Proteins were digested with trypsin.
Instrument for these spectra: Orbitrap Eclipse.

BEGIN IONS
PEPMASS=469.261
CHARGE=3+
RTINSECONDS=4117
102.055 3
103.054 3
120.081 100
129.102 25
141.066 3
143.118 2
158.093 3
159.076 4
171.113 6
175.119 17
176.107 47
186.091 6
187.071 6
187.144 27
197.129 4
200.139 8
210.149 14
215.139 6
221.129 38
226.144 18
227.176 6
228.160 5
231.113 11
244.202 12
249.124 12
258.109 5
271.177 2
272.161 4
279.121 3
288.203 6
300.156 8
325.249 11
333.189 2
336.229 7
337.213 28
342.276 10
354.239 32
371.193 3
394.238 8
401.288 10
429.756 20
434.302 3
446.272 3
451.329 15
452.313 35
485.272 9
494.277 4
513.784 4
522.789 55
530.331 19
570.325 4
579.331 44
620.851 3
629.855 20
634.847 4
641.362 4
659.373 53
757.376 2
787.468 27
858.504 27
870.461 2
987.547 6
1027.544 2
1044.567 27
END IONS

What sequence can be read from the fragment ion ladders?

Taking the precursor at m/z 469.261 with its charge of 3+, we get a neutral mass of 1404.761 Da.

Starting from water plus a proton (19.018), the y series reads from the C-terminus:
y1 175.119: +156.101 = R
y2 288.203: +113.084 = L/I
y3 401.288: +113.085 = L/I
y4 530.331: +129.043 = E
y5 659.373: +129.042 = E
y6 787.468: +128.095 = K
y7 858.504: +71.036 = A
y8 987.547: +129.043 = E
y9 1044.567: +57.020 = G
Remainder from the last y ion to MH+: 361.20 = a stretch of undetermined residues

Result: [361.20 Da]GEAKEELLR, incomplete where a mass is shown. Each L may be isoleucine.

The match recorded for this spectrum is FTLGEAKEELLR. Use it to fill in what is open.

FTL weighs 361.200, for the gap of 361.20.
Whole peptide: calculated 1404.761 Da, measured 1404.761.

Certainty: almost certain, 99%
Assigned peaks: 175.12 [y1+]; 288.20 [y2+]; 401.29 [y3+]; 530.33 [y4+]; 659.37 [y5+]; 787.47 [y6+]; 394.24 [y6++]; 858.50 [y7+]; 429.76 [y7++]; 987.55 [y8+]; 494.28 [y8++]; 1044.57 [y9+]; 522.79 [y9++]; 579.33 [y10++]; 629.86 [y11++]; 249.12 [b2+]; 158.09 [y1-NH3+]; 271.18 [y2-NH3+]; 641.36 [y5-H2O+]; 485.27 [y8-H2O++]; 1027.54 [y9-NH3+]; 513.78 [y9-H2O++]; 570.33 [y10-H2O++]; 620.85 [y11-H2O++]; 231.11 [b2-H2O+]; 221.13 [a2+]; 143.12 [internal LG-CO]; 159.08 [internal GE-CO]; 171.11 [internal LG]; 187.07 [internal GE]; 187.14 [internal TL-CO]; 197.13 [internal TL-H2O]; 200.14 [internal AK]; 215.14 [internal TL]; 227.18 [internal LL]; 258.11 [internal GEA]; 272.16 [internal TLG]; 300.16 [internal LGE]; 371.19 [internal LGEA]; 102.06 [imm E]; 120.08 [imm F]